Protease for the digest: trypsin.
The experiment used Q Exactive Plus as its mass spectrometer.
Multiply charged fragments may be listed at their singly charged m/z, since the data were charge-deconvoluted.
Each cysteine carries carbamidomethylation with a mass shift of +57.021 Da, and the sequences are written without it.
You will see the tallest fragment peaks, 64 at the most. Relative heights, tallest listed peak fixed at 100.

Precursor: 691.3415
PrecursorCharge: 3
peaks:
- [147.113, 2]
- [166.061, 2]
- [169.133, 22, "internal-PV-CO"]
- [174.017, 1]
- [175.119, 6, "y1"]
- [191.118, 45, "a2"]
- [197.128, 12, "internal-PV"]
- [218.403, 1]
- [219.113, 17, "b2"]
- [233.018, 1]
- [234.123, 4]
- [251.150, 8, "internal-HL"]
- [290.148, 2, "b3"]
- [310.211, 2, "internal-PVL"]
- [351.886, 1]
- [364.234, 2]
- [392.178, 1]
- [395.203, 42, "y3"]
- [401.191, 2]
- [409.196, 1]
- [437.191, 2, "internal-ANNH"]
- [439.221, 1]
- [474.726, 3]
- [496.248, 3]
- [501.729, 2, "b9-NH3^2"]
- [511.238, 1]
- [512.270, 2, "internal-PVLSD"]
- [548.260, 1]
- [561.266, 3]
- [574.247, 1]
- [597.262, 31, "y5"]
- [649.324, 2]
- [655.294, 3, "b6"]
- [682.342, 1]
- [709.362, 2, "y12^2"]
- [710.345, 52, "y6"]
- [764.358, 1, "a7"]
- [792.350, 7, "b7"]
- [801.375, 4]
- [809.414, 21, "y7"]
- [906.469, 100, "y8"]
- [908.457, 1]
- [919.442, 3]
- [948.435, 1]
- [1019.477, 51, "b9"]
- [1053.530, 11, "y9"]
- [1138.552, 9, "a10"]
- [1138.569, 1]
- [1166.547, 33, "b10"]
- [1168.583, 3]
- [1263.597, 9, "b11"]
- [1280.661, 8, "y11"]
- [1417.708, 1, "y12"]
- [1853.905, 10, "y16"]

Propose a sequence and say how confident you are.
AFANNHHLNFPVLSDYGR
Match probability: 99%
Next best: nothing close

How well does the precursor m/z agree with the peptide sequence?
Calc. m/z 691.3414, error +0.1 ppm.

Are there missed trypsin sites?
There are none.

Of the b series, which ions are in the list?
b2, b3, b6, b7, b9, b10 and b11.

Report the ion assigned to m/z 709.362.
You are looking at y12^2 at m/z 709.362, which corresponds to the last 12 residues (HLNFPVLSDYGR), charge 2+.